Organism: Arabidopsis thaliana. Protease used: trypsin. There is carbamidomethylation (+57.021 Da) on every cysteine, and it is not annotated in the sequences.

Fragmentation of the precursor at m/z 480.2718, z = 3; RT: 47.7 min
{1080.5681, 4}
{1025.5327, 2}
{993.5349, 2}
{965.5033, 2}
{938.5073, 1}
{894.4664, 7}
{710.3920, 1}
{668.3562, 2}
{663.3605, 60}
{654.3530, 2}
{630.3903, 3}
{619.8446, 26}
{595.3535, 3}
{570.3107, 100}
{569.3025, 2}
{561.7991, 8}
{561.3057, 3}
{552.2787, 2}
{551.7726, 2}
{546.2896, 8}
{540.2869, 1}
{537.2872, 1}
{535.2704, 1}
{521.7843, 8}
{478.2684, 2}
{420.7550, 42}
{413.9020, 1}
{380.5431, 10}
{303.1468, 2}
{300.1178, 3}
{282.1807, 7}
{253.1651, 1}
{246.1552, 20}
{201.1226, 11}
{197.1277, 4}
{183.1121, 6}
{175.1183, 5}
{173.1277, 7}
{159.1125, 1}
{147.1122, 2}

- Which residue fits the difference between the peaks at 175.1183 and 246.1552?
  The gap is 71.0369, which matches alanine (A), residue mass 71.0371.

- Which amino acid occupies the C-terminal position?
  Arginine, i.e. R.

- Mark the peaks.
  m/z 175.1183: y1
m/z 246.1552: y2
m/z 420.7550: y7^2
m/z 478.2684: y8^2
m/z 521.7843: y9^2
m/z 570.3107: y10^2
m/z 380.5431: y10^3
m/z 619.8446: y11^2
m/z 663.3605: y12^2
m/z 201.1226: b2
m/z 710.3920: y6-17
m/z 938.5073: y8-17
m/z 1025.5327: y9-17
m/z 561.3057: y10-18^2
m/z 561.7991: y10-17^2
m/z 654.3530: y12-18^2
m/z 183.1121: b2-18
m/z 282.1807: b3-18
m/z 173.1277: a2
m/z 197.1277: internal VP
m/z 300.1178: internal PSD
m/z 569.3025: internal PSDLR

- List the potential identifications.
  ISVPSDLRPVEAR (confidence 99%)